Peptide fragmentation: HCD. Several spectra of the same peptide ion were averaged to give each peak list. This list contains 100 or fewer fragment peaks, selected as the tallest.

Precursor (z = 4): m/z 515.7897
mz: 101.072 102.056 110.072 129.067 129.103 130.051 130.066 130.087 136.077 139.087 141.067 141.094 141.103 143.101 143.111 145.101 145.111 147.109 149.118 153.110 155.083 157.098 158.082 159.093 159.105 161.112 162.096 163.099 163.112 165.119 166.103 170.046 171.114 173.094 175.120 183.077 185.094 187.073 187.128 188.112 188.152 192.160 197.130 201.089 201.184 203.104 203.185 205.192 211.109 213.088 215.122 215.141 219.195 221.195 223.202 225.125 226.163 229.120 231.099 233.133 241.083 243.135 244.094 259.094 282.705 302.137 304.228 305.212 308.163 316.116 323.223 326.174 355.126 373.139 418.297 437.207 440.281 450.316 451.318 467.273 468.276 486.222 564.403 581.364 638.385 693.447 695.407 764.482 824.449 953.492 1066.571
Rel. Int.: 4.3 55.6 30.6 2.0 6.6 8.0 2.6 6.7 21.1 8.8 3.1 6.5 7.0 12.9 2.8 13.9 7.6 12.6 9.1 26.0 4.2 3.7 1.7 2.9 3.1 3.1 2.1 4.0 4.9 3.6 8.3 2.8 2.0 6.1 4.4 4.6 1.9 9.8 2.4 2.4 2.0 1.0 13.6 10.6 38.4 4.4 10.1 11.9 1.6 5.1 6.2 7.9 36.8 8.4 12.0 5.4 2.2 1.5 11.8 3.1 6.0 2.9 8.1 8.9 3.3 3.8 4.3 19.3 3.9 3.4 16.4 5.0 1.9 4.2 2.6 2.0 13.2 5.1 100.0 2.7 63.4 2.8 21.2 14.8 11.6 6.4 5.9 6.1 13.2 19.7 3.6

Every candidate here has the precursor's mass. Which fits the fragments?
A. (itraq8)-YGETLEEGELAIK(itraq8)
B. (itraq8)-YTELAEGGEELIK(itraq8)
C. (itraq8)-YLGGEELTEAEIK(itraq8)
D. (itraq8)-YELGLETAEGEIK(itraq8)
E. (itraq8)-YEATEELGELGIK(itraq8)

C fits best.

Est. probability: 99%
Labelled peaks:
451.318	y_1
226.163	y_1++
564.403	y_2
282.705	y_2++
693.447	y_3
764.482	y_4
468.276	b_1
581.364	b_2
638.385	b_3
695.407	b_4
824.449	b_5
953.492	b_6
1066.571	b_7
440.281	a_1
244.094	GGE internal
302.137	TEA internal
316.116	GEE internal
373.139	GGEE internal
102.056	imm E
136.077	imm Y
305.212	whole tag